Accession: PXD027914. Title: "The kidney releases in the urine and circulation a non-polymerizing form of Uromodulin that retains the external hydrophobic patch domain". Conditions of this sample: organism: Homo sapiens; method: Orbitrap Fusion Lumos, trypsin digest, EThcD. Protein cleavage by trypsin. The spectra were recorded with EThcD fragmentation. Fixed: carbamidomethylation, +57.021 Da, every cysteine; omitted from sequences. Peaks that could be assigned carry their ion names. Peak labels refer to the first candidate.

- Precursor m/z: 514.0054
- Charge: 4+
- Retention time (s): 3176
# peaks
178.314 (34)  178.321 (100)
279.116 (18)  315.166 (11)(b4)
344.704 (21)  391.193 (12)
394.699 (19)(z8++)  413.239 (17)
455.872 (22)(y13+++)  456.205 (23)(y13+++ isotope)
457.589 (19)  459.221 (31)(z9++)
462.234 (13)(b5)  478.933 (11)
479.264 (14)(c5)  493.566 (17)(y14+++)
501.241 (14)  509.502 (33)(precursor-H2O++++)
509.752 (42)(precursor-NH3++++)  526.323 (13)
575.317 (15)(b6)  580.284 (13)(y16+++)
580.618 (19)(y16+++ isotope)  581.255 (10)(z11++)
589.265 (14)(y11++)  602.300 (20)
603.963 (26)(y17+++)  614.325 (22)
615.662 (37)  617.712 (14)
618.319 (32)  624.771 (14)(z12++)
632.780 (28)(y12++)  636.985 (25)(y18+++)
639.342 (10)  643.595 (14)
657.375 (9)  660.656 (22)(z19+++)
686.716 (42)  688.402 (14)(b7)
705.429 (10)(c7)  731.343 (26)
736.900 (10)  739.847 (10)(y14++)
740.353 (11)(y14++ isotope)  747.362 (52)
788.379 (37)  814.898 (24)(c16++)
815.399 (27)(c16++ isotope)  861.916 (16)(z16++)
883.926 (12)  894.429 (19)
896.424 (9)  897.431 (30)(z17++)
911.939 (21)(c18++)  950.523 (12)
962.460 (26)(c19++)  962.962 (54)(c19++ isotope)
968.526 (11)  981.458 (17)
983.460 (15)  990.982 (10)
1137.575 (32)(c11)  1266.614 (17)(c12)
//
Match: GSVAFLITSDEEGPAHHGTK (0.99)
Mods: none
Calculated monoisotopic mass: 2051.9912 Da
Backbone bonds with an ion: 14 of 19
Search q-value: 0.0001
Observed mass: 2051.992 Da
Order not shown by the fragments: D10-E11, G13-H16, H17-G18
Likely co-fragmented peptide: MFENLTDR, charge 2, m/z 513.24; its peaks: b2 279.12, y3 391.19, y5 618.32, y6 747.36, y7 894.43